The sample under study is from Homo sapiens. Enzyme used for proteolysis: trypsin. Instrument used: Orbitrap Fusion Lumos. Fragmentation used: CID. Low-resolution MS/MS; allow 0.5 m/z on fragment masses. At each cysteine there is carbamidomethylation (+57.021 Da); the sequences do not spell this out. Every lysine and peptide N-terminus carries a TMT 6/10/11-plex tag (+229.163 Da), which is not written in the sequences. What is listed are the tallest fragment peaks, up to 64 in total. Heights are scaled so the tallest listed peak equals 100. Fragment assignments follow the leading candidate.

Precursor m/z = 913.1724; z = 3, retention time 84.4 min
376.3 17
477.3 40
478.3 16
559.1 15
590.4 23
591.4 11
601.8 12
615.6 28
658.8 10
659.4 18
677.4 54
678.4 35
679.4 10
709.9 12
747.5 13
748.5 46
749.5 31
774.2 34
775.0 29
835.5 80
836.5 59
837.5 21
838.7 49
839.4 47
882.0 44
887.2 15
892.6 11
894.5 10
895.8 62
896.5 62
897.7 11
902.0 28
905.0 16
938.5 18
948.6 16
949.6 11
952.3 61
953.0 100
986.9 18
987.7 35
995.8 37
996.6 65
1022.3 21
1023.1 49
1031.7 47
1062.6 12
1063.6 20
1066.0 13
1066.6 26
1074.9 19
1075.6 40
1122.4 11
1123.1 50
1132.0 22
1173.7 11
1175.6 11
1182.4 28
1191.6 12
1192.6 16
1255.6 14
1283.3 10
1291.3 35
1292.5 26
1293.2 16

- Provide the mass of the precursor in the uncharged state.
  A neutral mass of 2736.495 Da follows from (m/z − 1.00728) × 3.

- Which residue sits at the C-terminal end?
  Lysine [K].

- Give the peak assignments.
  y1 376.3 | y2 477.3 | y2 iso1 478.3 | b6(2+) 559.1 | y3 590.4 | y3 iso1 591.4 | b7(2+) 615.6 | b8(2+) 658.8 | y4 677.4 | b9(2+) 709.9 | b2 747.5 | y5 748.5 | b10(2+) 774.2 | y6 835.5 | b11(2+) 838.7 | b12(2+) 895.8 | y7 948.6 | y7 iso1 949.6 | b13(2+) 952.3 | b14(2+) 995.8 | y8 1062.6 | b16(2+) 1074.9 | y9 1191.6

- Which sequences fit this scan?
  CKPSQGLSTEENLSASITK - almost certain, 99%

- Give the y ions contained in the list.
  y1, y2, y3, y4, y5, y6, y7, y8 and y9.

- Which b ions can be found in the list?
  b2, b6, b7, b8, b9, b10, b11, b12, b13, b14 and b16.

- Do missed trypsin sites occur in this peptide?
  There are none.

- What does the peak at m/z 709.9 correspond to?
  The signal at m/z 709.9 corresponds to b9(2+), namely the first 9 residues (CKPSQGLST), charge 2+.